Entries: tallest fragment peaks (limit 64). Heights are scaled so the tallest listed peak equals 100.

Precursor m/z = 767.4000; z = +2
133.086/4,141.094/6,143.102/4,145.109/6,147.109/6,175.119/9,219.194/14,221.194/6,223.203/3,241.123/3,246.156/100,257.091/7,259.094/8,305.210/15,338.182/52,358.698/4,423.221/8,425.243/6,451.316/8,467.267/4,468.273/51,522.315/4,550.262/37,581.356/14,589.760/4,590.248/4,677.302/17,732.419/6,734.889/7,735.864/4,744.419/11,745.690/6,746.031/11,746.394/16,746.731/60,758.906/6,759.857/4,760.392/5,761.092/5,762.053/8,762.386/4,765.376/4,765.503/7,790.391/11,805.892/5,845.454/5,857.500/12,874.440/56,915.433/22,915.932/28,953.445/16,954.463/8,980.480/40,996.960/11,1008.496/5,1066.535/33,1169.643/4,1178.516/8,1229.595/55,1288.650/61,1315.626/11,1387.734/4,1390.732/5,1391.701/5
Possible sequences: {"(+304.21)-YLYIGC(+57.02)VDAR": 0.99}
Calculated monoisotopic mass: 1532.7964 Da
Precursor mass error: -7.1 ppm
Share of listed intensity explained: 36%
Ion assignments: 175.119 is y1 | 246.156 is y2 | 305.210 is whole tag | 468.273 is b1 | 581.356 is b2 | 677.302 is y6 | 744.419 is b3 | 790.391 is y7 | 857.500 is b4 | 953.445 is y8 | 1066.535 is y9 | 1288.650 is b8

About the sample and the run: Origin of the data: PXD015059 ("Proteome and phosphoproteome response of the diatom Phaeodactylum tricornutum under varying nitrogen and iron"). Organism(s): Phaeodactylum tricornutum. Conditions of this sample: material: cells. Proteolysis was carried out with trypsin. Analysis was carried out on LTQ Orbitrap Velos.